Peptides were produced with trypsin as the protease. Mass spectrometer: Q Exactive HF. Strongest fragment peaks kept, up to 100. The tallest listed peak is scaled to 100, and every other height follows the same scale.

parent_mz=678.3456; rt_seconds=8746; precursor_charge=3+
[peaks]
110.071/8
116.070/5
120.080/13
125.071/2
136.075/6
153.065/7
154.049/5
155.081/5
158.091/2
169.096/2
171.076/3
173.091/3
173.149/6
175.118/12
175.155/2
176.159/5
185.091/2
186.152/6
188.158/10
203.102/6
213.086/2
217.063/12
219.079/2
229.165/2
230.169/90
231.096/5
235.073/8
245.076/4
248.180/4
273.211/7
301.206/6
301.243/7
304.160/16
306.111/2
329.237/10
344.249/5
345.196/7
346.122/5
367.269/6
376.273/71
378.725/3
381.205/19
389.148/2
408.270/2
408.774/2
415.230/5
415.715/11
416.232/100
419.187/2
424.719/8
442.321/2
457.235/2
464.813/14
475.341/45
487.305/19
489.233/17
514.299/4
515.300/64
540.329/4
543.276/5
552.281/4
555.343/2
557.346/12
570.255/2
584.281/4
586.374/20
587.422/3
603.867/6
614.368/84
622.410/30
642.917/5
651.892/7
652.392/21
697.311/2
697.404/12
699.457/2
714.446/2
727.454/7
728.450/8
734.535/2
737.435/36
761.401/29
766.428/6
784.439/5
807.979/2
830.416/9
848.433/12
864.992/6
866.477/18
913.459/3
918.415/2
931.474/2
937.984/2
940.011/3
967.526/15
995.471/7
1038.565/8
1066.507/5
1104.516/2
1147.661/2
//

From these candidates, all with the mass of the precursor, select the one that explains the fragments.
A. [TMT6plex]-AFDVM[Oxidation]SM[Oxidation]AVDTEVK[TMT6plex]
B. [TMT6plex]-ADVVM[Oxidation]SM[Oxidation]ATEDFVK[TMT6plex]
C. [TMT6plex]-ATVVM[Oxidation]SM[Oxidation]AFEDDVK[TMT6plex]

B; [TMT6plex]-ADVVM[Oxidation]SM[Oxidation]ATEDFVK[TMT6plex]. How many b and y ions does each candidate match? 3 for A, 15 for B and 3 for C.

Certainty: almost certain
Marked peaks: 416.232 -> b2, 230.169 -> cleaved tag, 614.368 -> b4, 376.273 -> y1, 515.300 -> b3, 475.341 -> y2, 737.435 -> y4, 622.410 -> y3, 761.401 -> b5, 586.374 -> a4, 487.305 -> a3, 866.477 -> y5, 967.526 -> y6, 120.080 -> imm F, 217.063 -> int. M[Oxidation]S-H2O, 848.433 -> b6, 697.404 -> b5-CH4SO, 830.416 -> b6-H2O, 1038.565 -> y7, 235.073 -> int. M[Oxidation]S, 995.471 -> b7, 273.211 -> a1, 301.206 -> b1, 203.102 -> int. TE-CO, 155.081 -> int. AT-H2O, 231.096 -> int. TE, 346.122 -> int. TED, 1066.507 -> b8, 784.439 -> b6-CH4SO, 245.076 -> int. ED, 173.091 -> int. AT, 219.079 -> int. M[Oxidation]A, 931.474 -> b7-CH4SO, 306.111 -> int. SM[Oxidation]A, 213.086 -> int. TE-H2O